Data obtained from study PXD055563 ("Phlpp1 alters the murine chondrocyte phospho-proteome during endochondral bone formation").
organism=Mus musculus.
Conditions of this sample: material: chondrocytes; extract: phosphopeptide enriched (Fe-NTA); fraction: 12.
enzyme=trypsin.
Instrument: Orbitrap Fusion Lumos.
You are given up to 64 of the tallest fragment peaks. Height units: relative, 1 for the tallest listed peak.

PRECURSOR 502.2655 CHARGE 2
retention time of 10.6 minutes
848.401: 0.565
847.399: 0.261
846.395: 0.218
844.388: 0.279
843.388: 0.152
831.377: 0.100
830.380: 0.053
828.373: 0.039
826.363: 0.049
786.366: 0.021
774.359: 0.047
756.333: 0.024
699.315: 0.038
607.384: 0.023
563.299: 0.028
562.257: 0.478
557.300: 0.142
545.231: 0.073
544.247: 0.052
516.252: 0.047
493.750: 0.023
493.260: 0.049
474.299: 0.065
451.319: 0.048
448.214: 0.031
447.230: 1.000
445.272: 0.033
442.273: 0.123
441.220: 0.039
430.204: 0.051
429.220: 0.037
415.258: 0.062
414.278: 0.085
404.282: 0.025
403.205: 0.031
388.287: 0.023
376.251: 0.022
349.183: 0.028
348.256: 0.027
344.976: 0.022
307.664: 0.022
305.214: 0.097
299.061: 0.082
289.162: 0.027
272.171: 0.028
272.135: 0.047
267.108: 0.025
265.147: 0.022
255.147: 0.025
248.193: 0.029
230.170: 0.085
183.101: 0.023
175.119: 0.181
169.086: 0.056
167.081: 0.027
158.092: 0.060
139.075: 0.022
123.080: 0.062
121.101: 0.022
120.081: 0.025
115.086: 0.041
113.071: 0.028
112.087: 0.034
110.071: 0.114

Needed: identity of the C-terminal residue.
It is arginine (R).

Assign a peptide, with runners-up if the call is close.
  (tmtpro)-HN(deam)GTGGR, probability 90%

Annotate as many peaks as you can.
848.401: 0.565 unknown
847.399: 0.261 unknown
846.395: 0.218 unknown
844.388: 0.279 unknown
843.388: 0.152 unknown
831.377: 0.100 unknown
830.380: 0.053 unknown
828.373: 0.039 unknown
826.363: 0.049 unknown
786.366: 0.021 unknown
774.359: 0.047 unknown
756.333: 0.024 unknown
699.315: 0.038 unknown
607.384: 0.023 unknown
563.299: 0.028 unknown
562.257: 0.478 y6
557.300: 0.142 b2
545.231: 0.073 y6-NH3
544.247: 0.052 y6-H2O
516.252: 0.047 unknown
493.750: 0.023 p-NH3^2
493.260: 0.049 p-H2O^2
474.299: 0.065 unknown
451.319: 0.048 unknown
448.214: 0.031 unknown
447.230: 1.000 y5
445.272: 0.033 unknown
442.273: 0.123 b1
441.220: 0.039 unknown
430.204: 0.051 y5-NH3
429.220: 0.037 y5-H2O
415.258: 0.062 unknown
414.278: 0.085 a1
404.282: 0.025 unknown
403.205: 0.031 unknown
388.287: 0.023 unknown
376.251: 0.022 unknown
349.183: 0.028 b4-H2O^2
348.256: 0.027 unknown
344.976: 0.022 unknown
307.664: 0.022 unknown
305.214: 0.097 whole tag
299.061: 0.082 unknown
289.162: 0.027 y3
272.171: 0.028 unknown
272.135: 0.047 y3-NH3
267.108: 0.025 unknown
265.147: 0.022 unknown
255.147: 0.025 unknown
248.193: 0.029 unknown
230.170: 0.085 unknown
183.101: 0.023 unknown
175.119: 0.181 y1
169.086: 0.056 unknown
167.081: 0.027 unknown
158.092: 0.060 y1-NH3
139.075: 0.022 unknown
123.080: 0.062 unknown
121.101: 0.022 unknown
120.081: 0.025 unknown
115.086: 0.041 unknown
113.071: 0.028 unknown
112.087: 0.034 imm R-NH3
110.071: 0.114 imm H

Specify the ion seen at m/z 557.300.
mz=557.300; ion=b2; description=the first 2 residues (HN), charge 1+

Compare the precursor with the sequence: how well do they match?
Calc. m/z 502.2656, error -0.3 ppm.

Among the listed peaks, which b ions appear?
b1 and b2.

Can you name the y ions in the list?
y1, y3, y5 and y6.